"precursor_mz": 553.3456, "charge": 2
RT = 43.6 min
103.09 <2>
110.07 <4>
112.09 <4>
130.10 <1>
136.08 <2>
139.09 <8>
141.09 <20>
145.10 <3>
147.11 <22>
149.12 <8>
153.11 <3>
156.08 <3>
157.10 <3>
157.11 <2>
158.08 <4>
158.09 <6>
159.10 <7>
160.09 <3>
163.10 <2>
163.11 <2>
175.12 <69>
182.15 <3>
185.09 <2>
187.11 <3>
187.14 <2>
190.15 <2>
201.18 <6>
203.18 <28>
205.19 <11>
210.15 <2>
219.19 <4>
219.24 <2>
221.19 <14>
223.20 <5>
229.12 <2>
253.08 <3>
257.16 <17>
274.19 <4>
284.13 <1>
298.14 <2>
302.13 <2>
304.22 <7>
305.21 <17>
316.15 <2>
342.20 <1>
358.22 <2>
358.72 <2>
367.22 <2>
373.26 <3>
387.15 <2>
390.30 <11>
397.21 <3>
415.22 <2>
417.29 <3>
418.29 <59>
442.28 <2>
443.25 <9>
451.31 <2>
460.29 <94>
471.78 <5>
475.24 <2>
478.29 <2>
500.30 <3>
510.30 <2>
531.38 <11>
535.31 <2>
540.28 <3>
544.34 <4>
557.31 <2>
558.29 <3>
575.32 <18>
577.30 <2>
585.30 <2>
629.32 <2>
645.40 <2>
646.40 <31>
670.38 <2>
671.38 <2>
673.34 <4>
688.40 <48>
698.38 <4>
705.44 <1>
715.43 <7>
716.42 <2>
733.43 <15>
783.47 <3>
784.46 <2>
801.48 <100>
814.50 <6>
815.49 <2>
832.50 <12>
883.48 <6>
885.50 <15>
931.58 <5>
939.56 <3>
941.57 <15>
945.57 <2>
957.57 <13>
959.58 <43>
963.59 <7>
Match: (+304.21)-ILDSVVR (confidence 0.85); or (+304.21)-LLDSVVR (confidence 0.15)
The sequence fits with Ile and with Leu.
Mods: an iTRAQ 8-plex tag on the N-terminus | Formula: C42[13C]7H88N13[15N]O14 | Calculated monoisotopic mass: 1104.6810 Da | Precursor mass error: -3.9 ppm | Explained intensity: 50%
Assignments (first sequence): 460.29: y4; 175.12: y1; 418.29: b1; 688.40: y6; 646.40: b3; 575.32: y5; 257.16: y2-NH3; 733.43: b4; 832.50: b5; 390.30: a1; 531.38: b2; 443.25: y4-NH3; 715.43: b4-H2O; 158.09: y1-NH3; 814.50: b5-H2O; 931.58: b6; 274.19: y2; 544.34: prec-H2O(2+); 112.09: imm. R-NH3; 187.11: int SV; 373.26: y3; 558.29: y5-NH3; 671.38: y6-NH3; 415.22: int LDSV; 157.11: y1-H2O; 670.38: y6-H2O; 316.15: int LDS; 229.12: int LD; 442.28: y4-H2O; 302.13: int DSV; 298.14: int LDS-H2O; 557.31: y5-H2O; 705.44: a4; 284.13: int DSV-H2O

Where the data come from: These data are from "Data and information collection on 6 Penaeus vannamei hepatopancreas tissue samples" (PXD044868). Sample: Penaeus vannamei. Enzyme used for proteolysis: trypsin. Instrument for these spectra: Q Exactive HF.